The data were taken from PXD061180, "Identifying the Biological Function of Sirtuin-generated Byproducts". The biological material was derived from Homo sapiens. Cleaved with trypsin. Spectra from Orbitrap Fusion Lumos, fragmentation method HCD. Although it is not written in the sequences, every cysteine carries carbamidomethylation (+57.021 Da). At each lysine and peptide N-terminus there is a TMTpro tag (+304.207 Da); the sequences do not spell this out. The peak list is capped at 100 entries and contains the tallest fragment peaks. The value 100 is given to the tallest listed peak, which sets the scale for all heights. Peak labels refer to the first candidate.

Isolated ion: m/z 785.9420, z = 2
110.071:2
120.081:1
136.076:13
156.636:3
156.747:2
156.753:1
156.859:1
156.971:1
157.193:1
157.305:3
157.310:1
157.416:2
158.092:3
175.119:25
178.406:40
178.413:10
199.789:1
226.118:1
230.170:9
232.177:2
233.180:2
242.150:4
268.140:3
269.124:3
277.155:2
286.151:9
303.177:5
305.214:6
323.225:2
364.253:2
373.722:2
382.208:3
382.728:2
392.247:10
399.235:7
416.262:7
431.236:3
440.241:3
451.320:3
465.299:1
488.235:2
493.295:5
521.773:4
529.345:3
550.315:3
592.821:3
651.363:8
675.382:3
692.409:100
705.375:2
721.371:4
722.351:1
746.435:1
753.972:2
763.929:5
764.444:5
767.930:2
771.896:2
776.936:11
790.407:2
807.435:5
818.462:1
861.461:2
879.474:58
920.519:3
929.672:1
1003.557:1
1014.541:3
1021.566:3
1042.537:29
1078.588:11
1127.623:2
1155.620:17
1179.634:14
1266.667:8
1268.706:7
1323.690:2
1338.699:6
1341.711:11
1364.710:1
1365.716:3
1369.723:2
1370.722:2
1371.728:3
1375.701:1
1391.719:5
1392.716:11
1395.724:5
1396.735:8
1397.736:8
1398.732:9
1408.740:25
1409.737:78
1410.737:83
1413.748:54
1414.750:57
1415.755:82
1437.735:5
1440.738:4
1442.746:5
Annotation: imm Y 136.076 | y1-NH3 158.092 | y1 175.119 | y2-NH3 286.151 | y2 303.177 | intact tag 305.214 | a1 364.253 | b1 392.247 | y3-NH3 399.235 | y3 416.262 | a2 465.299 | b2 493.295 | y4 529.345 | b3 550.315 | b4 651.363 | y5-NH3 675.382 | y5 692.409 | b5-H2O 746.435 | b5 764.444 | precursor-H2O²⁺ 776.936 | y6-NH3 790.407 | y6 807.435 | b6-H2O 861.461 | b6 879.474 | y7 920.519 | y8-H2O 1003.557 | a7 1014.541 | y8 1021.566 | b7 1042.537 | y9 1078.588 | a8 1127.623 | b8 1155.620 | y10 1179.634 | b9 1268.706
ID: STGTLDYILQR
Assignment confidence: 0.99
Modified residues: only the fixed ones
Formula: C63[13C]7H116N16[15N]2O22
Source protein: Alpha-ketoglutarate-dependent dioxygenase FTO (FTO, Q9C0B1)
Position in protein: 327-337
Organism: Homo sapiens
Neutral mass: 1569.869 Da
Termini: one end was not made by the enzyme
Residues whose order the peaks leave open: none